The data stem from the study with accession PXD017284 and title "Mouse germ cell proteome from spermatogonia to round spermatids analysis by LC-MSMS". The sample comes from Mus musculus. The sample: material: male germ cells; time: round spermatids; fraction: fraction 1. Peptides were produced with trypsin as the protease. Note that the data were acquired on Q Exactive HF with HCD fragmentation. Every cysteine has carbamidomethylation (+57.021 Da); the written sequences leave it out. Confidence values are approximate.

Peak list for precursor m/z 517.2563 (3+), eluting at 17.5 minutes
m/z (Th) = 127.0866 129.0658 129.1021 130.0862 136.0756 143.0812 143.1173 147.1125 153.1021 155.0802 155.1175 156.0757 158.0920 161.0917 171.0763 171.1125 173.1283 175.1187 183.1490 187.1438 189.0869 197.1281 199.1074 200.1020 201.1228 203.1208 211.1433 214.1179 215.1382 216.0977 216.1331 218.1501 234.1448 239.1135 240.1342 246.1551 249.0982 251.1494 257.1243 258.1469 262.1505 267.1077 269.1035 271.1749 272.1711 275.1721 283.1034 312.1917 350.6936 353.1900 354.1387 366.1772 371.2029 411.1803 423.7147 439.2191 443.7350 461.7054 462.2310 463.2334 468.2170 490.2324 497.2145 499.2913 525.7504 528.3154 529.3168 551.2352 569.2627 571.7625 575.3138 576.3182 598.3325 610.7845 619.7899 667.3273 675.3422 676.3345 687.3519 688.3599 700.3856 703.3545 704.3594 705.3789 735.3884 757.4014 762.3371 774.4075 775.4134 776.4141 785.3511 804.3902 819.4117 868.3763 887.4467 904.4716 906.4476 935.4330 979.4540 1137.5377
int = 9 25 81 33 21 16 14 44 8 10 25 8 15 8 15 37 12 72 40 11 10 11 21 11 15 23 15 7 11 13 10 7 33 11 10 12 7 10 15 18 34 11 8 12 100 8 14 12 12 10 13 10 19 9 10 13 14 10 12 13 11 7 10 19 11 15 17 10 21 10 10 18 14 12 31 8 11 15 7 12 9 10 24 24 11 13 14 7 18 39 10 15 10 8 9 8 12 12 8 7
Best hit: TPLTSADEHNIHSK
How sure: 0.99
Other candidates: n/a
Modifications: none
Error: -4.0 ppm
Intensity explained: 27%
Bonds covered: 10 of 13
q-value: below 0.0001
Protein: Centrosomal protein of 170 kDa (Cep170, Q6A065)
Fragment matches: y1-H2O = 129.1021, y1-NH3 = 130.0862, y1 = 147.1125, a2 = 171.1125, b2 = 199.1074, y2-H2O = 216.1331, y2 = 234.1448, b3 = 312.1917, y3-H2O = 353.1900, y3 = 371.2029, y7-H2O(2+) = 423.7147, y8(2+) = 490.2324, y9(2+) = 525.7504, y10(2+) = 569.2627, y5 = 598.3325, y11-H2O(2+) = 610.7845, y11(2+) = 619.7899, y12-H2O(2+) = 667.3273, y12(2+) = 676.3345, y6 = 735.3884, y8 = 979.4540